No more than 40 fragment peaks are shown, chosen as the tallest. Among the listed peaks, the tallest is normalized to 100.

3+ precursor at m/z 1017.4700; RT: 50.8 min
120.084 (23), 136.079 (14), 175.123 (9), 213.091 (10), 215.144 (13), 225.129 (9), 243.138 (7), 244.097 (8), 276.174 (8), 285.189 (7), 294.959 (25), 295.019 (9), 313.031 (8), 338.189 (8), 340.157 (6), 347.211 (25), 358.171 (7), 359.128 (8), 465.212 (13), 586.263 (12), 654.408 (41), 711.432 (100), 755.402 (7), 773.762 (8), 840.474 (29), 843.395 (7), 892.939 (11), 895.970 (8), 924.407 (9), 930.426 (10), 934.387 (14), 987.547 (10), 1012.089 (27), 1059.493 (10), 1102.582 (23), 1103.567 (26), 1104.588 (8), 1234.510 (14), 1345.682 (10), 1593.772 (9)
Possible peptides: {"[+42.0106]-ELDWASINGFC[+57.0215]EQLNEDFEGPPLATR": "tentative"}
Precursor neutral mass: 3049.388 Da
Ion assignments: [(347.211, "y7-H2O(2+)"), (120.084, "immonium F")]

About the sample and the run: Sample source (organism): Homo sapiens. Proteins were subjected to digestion with trypsin. The fragments were produced by HCD.